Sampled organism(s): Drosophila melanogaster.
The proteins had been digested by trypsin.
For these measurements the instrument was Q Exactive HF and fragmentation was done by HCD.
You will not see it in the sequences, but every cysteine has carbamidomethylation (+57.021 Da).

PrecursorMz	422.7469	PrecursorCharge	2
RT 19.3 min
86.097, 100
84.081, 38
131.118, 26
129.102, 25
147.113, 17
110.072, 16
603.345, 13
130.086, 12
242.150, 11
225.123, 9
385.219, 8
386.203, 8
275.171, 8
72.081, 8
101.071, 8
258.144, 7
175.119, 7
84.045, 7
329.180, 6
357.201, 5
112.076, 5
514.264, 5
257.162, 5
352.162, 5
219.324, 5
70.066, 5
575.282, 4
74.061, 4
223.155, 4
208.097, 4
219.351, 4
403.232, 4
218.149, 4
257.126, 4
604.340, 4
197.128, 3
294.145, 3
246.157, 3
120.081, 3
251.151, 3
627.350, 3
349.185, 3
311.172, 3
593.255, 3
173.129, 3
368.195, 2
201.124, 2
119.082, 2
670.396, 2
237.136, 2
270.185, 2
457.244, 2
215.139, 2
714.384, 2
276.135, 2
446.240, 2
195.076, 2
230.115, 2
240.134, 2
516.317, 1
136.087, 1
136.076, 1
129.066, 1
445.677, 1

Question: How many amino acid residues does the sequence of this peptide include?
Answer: 7 residues.

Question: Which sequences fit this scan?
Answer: LQSIQQK (highly likely)

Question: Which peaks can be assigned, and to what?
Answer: 84.045 -> imm. Q-NH3 | 84.081 -> imm. K-NH3 | 86.097 -> imm. L/I | 101.071 -> imm. Q | 129.102 -> y1-H2O | 130.086 -> y1-NH3 | 147.113 -> y1 | 173.129 -> SI-CO internal | 201.124 -> SI internal | 225.123 -> b2-NH3 | 242.150 -> b2 | 257.126 -> QQ internal | 257.162 -> y2-H2O | 258.144 -> y2-NH3 | 275.171 -> y2 | 311.172 -> b3-H2O | 329.180 -> b3 | 357.201 -> y6-H2O²⁺ | 385.219 -> y3-H2O | 386.203 -> y3-NH3 | 403.232 -> y3 | 516.317 -> y4 | 603.345 -> y5 | 714.384 -> y6-NH3

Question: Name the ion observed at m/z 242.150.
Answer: What appears at m/z 242.150 is b2, namely the first 2 residues (LQ), charge 1+.

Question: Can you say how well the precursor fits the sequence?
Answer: Theoretical m/z 422.7480; mass error -2.6 ppm.

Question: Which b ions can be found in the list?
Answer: b2 and b3.

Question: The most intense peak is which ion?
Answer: Peak m/z 86.097 -> imm. L/I: the immonium ion of leucine or isoleucine.